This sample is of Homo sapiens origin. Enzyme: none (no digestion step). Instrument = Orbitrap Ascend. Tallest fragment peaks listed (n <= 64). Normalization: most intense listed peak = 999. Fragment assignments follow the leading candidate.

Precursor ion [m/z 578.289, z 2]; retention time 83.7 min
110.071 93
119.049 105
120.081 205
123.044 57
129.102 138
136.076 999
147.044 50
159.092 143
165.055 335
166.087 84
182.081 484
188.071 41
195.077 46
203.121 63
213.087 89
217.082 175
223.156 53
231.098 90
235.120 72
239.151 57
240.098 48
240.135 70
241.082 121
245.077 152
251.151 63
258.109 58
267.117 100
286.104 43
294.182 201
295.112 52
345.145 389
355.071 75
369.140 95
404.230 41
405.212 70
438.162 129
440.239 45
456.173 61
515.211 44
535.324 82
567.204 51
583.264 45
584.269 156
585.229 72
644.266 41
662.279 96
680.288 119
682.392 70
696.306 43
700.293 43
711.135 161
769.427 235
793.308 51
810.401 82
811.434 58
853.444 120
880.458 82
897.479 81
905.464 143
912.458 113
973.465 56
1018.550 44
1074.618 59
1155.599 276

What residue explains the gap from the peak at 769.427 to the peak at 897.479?
The difference is 128.052, which corresponds to glutamine (Q), residue mass 128.059.

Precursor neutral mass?
1154.563 Da, found by subtracting 1.00728 from the m/z and multiplying the difference by 2.

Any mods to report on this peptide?
None to report.

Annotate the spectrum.
166.087 y1 +F; 294.182 y2 +K; 535.324 y4 +LQ; 682.392 y5 +F; 769.427 y6 +S; 897.479 y7 +Q; 404.230 y3-H2O; 405.212 y3-NH3; 880.458 y7-NH3; 440.239 y7-H2O 2+; 241.082 b2-H2O; 369.140 b3-H2O; 456.173 b4-H2O; 973.465 b8-NH3; 231.098 a2; 120.081 immonium F

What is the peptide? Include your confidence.
EEQSFLQKF (confident)